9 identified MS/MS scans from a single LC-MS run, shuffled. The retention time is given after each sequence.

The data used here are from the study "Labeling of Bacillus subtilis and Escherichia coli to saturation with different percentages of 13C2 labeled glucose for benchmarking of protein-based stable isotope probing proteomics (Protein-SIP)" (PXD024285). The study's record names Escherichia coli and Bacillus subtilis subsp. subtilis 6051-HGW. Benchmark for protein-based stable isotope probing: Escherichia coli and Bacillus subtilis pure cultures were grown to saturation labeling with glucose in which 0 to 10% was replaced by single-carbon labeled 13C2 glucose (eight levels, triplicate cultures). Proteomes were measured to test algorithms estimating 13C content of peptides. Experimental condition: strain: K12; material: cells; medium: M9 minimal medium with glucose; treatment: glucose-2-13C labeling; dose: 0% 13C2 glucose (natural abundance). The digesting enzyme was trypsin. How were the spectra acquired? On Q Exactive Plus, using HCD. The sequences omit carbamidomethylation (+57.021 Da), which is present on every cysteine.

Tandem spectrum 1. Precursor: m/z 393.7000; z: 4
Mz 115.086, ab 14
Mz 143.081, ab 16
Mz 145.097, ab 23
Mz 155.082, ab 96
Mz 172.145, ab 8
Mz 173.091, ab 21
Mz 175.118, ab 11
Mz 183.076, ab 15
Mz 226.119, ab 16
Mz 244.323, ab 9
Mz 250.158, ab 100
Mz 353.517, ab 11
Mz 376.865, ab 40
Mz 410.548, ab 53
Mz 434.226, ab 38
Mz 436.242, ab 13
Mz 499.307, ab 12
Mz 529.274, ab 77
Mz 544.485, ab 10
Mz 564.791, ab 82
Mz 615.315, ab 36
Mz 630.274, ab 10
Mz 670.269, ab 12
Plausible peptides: {"EAAATAGEKEDAPRR": "99%"}
Annotation: y1 +R 175.118 | y4 +APR 499.307 | y4(2+) 250.158 | y7(2+) +KED 436.242 | y9(2+) +GE 529.274 | y10(2+) +A 564.791 | y10(3+) 376.865 | y11(2+) +T 615.315 | y11(3+) 410.548 | y12(3+) +A 434.226 | b2-H2O 183.076 | a2 173.091 | int AA-CO 115.086 | int AA 143.081
Recorded at 35.2 min

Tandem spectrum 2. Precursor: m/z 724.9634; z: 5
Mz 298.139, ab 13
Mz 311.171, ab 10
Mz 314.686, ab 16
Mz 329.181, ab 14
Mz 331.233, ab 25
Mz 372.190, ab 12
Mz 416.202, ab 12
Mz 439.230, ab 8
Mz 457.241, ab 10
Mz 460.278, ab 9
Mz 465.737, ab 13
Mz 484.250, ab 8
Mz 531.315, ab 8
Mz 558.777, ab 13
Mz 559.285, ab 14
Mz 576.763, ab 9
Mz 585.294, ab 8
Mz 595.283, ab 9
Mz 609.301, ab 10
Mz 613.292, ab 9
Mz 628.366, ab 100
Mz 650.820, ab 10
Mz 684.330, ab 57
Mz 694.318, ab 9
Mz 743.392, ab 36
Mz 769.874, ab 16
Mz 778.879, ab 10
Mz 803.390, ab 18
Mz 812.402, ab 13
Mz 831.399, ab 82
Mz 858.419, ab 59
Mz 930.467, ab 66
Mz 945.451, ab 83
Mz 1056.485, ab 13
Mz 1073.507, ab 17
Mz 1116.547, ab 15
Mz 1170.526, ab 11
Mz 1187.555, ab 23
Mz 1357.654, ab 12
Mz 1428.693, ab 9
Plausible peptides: {"KQDPSGAFVWTTYAALQSLQAGLNQSDDPAEIAK": "99%"}
Annotation: y3 +IAK 331.233 | y4 +E 460.278 | y5 +A 531.315 | y6 +P 628.366 | y6(2+) 314.686 | y7 +D 743.392 | y8 +D 858.419 | y9 +S 945.451 | y10 +Q 1073.507 | y11 +N 1187.555 | y12(2+) +L 650.820 | y13 +G 1357.654 | y14 +A 1428.693 | y15(2+) +Q 778.879 | b3 +KQD 372.190 | b6 +PSG 613.292 | b7 +A 684.330 | b8 +F 831.399 | b8(2+) 416.202 | b9 +V 930.467 | b9(2+) 465.737 | b10 +W 1116.547 | b10(2+) 558.777 | b11(2+) +T 609.301 | y10-NH3 1056.485 | y11-NH3 1170.526 | y15-H2O(2+) 769.874 | b6-H2O 595.283 | b15-H2O(2+) 803.390 | a6 585.294 | int PAE 298.139 | int LQS-H2O 311.171 | int LQS 329.181 | int QSLQ 457.241 | int PSGAFV 559.285
Recorded at 124.5 min

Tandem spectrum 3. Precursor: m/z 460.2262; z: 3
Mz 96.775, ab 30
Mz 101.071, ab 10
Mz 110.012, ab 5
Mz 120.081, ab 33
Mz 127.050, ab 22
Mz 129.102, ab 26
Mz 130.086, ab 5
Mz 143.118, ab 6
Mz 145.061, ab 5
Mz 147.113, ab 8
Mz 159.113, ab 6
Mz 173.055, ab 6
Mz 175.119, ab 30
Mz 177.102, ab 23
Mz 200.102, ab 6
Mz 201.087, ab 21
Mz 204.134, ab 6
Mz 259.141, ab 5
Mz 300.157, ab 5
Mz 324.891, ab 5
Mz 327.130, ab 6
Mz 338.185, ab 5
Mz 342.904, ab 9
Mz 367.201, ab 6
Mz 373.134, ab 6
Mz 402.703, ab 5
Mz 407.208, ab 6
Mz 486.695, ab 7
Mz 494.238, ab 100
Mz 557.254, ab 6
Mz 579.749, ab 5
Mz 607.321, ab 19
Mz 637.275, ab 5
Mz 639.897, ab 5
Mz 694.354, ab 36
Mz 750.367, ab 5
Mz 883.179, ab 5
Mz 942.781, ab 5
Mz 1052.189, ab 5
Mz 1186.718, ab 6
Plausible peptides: {"GDAELAQSISMTR": "99%"}
Annotation: y1 +R 175.119 | y3 +MT 407.208 | y4 +S 494.238 | y5 +I 607.321 | y6 +S 694.354 | b2 +GD 173.055 | b4 +AE 373.134 | b6 +LA 557.254 | y2-NH3 259.141 | y7-H2O(2+) 402.703 | a2 145.061 | int AQ 200.102 | int AE 201.087 | immonium Q 101.071
Recorded at 73.2 min

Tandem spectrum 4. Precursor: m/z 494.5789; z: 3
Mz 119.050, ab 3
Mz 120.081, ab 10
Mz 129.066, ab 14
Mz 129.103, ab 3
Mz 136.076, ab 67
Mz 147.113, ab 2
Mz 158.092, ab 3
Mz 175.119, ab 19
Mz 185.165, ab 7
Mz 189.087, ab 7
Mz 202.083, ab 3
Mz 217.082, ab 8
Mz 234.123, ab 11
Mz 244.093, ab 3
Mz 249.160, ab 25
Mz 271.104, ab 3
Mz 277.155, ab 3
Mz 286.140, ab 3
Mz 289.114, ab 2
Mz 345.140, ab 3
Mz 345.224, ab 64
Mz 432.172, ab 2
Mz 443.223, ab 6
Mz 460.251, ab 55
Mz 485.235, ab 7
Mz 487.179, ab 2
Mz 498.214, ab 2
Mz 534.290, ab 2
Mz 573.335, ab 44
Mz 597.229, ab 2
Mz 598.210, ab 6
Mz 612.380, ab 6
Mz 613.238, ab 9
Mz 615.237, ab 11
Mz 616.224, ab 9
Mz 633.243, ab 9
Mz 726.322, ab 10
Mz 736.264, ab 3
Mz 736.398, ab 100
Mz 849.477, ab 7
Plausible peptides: {"GADTSNSIYIDGIR": "99%"}
Annotation: y1 +R 175.119 | y3 +GI 345.224 | y4 +D 460.251 | y5 +I 573.335 | y6 +Y 736.398 | y7 +I 849.477 | b2 +GA 129.066 | b3 +D 244.093 | b4 +T 345.140 | b5 +S 432.172 | b7 +NS 633.243 | y1-NH3 158.092 | y4-NH3 443.223 | b7-H2O 615.237 | b7-NH3 616.224 | int TS 189.087 | int SN 202.083 | int DT 217.082 | int IY-CO 249.160 | int SNS-H2O 271.104 | int IY 277.155 | int IDG 286.140 | int SNS 289.114 | immonium Y 136.076
Recorded at 76.9 min

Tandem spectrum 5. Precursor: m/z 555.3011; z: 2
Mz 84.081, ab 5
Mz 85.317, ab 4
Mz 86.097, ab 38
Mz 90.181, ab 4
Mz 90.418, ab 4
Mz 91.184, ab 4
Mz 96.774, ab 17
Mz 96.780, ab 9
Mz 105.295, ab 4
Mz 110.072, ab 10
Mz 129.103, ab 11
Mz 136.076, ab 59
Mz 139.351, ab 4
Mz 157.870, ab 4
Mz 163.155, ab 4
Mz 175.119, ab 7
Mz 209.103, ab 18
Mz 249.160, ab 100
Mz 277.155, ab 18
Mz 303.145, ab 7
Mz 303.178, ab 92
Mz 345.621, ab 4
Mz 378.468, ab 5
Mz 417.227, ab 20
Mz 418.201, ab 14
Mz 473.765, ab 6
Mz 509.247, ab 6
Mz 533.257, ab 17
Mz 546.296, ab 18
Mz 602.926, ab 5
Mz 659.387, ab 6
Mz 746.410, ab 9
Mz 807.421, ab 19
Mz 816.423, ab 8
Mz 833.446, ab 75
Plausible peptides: {"YISSLKDQR": "99%"}
Annotation: y1 +R 175.119 | y2 +Q 303.178 | y3 +D 418.201 | y4 +K 546.296 | y5 +L 659.387 | y6 +S 746.410 | y7 +S 833.446 | y7(2+) 417.227 | y8(2+) +I 473.765 | b2 +YI 277.155 | b7 807.421 | y7-NH3 816.423 | a2 249.160 | immonium K-NH3 84.081 | immonium L/I 86.097 | immonium Y 136.076
Recorded at 45.9 min

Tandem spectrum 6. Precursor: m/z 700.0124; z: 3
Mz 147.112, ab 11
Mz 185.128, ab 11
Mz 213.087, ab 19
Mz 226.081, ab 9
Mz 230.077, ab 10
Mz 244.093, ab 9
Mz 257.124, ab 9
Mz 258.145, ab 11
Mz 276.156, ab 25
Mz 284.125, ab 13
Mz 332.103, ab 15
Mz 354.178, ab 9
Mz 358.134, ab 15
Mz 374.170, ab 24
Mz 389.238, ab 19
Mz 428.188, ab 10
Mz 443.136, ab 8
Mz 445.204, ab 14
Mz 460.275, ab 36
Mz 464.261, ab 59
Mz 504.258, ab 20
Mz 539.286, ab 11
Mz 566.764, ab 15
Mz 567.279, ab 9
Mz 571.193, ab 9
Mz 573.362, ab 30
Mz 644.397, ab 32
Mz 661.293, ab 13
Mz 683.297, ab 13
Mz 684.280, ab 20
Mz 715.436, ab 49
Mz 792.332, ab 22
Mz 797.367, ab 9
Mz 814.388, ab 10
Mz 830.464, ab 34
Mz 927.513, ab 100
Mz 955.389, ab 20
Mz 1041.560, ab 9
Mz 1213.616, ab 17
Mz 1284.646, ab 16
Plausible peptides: {"GAQNGCIIAGDNPDAALALEK": "99%"}
Annotation: y1 +K 147.112 | y2 +E 276.156 | y3 +L 389.238 | y4 +A 460.275 | y5 +L 573.362 | y6 +A 644.397 | y7 +A 715.436 | y8 +D 830.464 | y9 +P 927.513 | y9(2+) 464.261 | y10 +N 1041.560 | y12 +GD 1213.616 | y13 +A 1284.646 | b3 +GAQ 257.124 | b5 +NG 428.188 | b8 +CII 814.388 | y2-H2O 258.145 | b6-NH3 571.193 | b7-H2O 683.297 | b7-NH3 684.280 | b8-NH3 797.367 | int IA 185.128 | int PD 213.087 | int DN 230.077 | int AGD 244.093 | int PDA 284.125 | int NGC 332.103 | int AGDN 358.134 | int PDAALA 539.286
Recorded at 85.1 min

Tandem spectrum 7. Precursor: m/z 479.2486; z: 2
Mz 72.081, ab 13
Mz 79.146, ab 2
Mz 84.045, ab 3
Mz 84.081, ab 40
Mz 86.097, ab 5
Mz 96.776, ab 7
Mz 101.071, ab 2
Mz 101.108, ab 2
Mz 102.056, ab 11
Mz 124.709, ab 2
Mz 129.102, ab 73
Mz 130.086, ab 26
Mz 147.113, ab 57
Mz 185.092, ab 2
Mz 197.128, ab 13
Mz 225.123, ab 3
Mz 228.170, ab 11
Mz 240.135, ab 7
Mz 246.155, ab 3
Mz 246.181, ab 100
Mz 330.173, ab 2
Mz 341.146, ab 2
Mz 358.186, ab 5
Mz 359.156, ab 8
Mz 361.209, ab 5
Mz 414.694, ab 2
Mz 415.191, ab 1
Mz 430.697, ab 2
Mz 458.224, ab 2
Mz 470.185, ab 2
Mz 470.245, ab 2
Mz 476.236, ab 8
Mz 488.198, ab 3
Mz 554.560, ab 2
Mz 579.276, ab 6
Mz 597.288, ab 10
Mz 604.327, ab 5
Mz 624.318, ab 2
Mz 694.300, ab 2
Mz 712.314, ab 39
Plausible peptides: {"(-17.03)-QLEKDDVK": "99%"}
Annotation: y1 +K 147.113 | y2 +V 246.181 | y3 +D 361.209 | y4 +D 476.236 | y5 +K 604.327 | b2 +(-17.03)-QL 225.123 | b5 +EKD 597.288 | b6 +D 712.314 | y1-H2O 129.102 | y1-NH3 130.086 | y2-H2O 228.170 | y4-H2O 458.224 | y6-H2O(2+) 358.186 | b5-H2O 579.276 | b6-H2O 694.300 | a1 84.045 | a2 197.128 | parent-H2O(2+) 470.245 | int KDD 359.156 | int EKDD 488.198 | immonium V 72.081 | immonium K-NH3 84.081 | immonium L/I 86.097 | immonium Q 101.071 | immonium K 101.108 | immonium E 102.056
Recorded at 48.0 min

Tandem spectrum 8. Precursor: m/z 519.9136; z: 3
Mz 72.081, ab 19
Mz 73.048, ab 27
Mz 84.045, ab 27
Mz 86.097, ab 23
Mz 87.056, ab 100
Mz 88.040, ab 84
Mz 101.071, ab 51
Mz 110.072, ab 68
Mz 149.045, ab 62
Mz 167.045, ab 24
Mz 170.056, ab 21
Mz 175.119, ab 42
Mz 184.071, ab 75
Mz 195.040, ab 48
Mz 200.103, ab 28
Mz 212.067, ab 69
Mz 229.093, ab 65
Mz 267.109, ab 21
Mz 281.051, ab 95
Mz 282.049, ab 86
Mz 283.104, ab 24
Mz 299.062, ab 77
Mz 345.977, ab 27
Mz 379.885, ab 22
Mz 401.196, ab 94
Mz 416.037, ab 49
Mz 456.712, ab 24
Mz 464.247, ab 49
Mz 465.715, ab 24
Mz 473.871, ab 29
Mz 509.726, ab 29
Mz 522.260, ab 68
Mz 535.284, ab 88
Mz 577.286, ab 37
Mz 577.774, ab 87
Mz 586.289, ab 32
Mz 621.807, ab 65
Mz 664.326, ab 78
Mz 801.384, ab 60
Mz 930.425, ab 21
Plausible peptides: {"NNSAQLEHEATTSR": "99%"}
Annotation: y1 +R 175.119 | y4 +TTS 464.247 | y5 +A 535.284 | y6 +E 664.326 | y7 +H 801.384 | y7(2+) 401.196 | y8 +E 930.425 | y8(2+) 465.715 | y9(2+) +L 522.260 | y10(2+) +Q 586.289 | y11(2+) +A 621.807 | b2 +NN 229.093 | y8-H2O(2+) 456.712 | y10-H2O(2+) 577.286 | y10-NH3(2+) 577.774 | b2-NH3 212.067 | a1 87.056 | int AQ 200.103 | int EH 267.109 | immonium E-H2O 84.045 | immonium L/I 86.097 | immonium Q 101.071 | immonium H 110.072
Recorded at 43.1 min

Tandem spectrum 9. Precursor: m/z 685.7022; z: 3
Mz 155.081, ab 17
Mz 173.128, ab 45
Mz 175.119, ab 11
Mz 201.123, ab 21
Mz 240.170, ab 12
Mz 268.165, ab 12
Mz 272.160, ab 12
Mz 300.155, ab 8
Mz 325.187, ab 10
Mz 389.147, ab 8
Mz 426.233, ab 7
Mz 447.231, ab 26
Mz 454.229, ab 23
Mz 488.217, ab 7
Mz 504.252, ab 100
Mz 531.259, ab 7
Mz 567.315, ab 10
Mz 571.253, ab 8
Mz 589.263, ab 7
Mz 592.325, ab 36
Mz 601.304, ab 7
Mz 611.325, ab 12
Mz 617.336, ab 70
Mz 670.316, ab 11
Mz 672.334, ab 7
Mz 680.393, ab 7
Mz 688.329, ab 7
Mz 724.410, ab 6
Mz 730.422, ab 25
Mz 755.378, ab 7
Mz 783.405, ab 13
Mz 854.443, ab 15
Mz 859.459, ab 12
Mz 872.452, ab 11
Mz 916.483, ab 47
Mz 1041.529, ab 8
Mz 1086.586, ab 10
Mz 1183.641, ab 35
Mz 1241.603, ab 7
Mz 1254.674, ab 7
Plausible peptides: {"TVAAMDVLAPGIGEIIGGSQR": "99%"}
Annotation: y1 +R 175.119 | y4 +GSQ 447.231 | y5 +G 504.252 | y6 +I 617.336 | y7 +I 730.422 | y8 +E 859.459 | y9 +G 916.483 | y11 +GI 1086.586 | y12 +P 1183.641 | y12(2+) 592.325 | y13 +A 1254.674 | b2 +TV 201.123 | b3 +A 272.160 | b6 +AMD 589.263 | b7 +V 688.329 | b9 +LA 872.452 | b4-H2O 325.187 | b6-H2O 571.253 | b7-H2O 670.316 | b8-H2O 783.405 | b9-H2O 854.443 | a2 173.128 | int PG 155.081 | int PGI 268.165 | int IGE 300.155 | int AAMD 389.147 | int PGIGE 454.229 | int PGIGEI 567.315
Recorded at 121.4 min